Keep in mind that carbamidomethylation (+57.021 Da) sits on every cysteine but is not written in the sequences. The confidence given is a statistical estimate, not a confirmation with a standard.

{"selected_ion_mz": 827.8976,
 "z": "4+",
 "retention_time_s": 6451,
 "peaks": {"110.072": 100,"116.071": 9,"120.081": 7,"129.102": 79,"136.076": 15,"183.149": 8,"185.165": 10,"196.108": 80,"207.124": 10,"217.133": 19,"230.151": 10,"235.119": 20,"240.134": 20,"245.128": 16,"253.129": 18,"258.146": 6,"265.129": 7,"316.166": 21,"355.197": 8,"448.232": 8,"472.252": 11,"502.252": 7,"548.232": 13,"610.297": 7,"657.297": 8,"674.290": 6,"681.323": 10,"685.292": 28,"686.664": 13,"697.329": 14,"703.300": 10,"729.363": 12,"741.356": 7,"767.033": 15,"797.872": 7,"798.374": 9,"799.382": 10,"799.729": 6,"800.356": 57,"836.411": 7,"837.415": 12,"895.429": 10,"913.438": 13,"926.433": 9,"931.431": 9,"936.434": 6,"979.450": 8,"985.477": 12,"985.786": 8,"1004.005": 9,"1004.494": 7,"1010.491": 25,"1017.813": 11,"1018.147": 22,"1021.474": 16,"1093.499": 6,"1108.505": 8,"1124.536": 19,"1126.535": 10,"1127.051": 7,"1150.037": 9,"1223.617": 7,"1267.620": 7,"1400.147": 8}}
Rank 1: [+27.9949]-TKPFAWGDGNHTLFHNPHVNPLPTGYEHP 20%; else T[+27.9949]KPFAWGDGNHTLFHNPHVNPLPTGYEHP 15%; else TK[+27.9949]PFAWGDGNHTLFHNPHVNPLPTGYEHP 5%
The doubt is over which residue is modified.
Assignments for the first candidate: 116.071 (y1) | 253.129 (y2) | 703.300 (y6) | 800.356 (y7) | 913.438 (y8) | 1010.491 (y9) | 1124.536 (y10) | 1223.617 (y11) | 729.363 (y13 2+) | 936.434 (y25 3+) | 985.477 (y26 3+) | 1017.813 (y27 3+) | 258.146 (b2) | 355.197 (b3) | 931.431 (b8) | 926.433 (b16 2+) | 1150.037 (b20 2+) | 767.033 (b20 3+) | 799.382 (b21 3+) | 235.119 (y2-H2O) | 685.292 (y6-H2O) | 895.429 (y8-H2O) | 240.134 (b2-H2O) | 230.151 (a2) | 217.133 (internal PF-CO) | 245.128 (internal PF) | 316.166 (internal PFA) | 448.232 (internal NPHV) | 548.232 (internal PTGYE) | 674.290 (internal PFAWGD) | 110.072 (Imm-H) | 120.081 (Imm-F) | 136.076 (Imm-Y) | 1018.147 (y27 3+ M+1)

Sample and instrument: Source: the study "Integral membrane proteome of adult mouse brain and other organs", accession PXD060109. The biological material was derived from Mus musculus. Sample conditions: genotype: wild type; material: heart; extract: integral membrane fraction (carbonate-extracted); time: adult. The protease here was trypsin.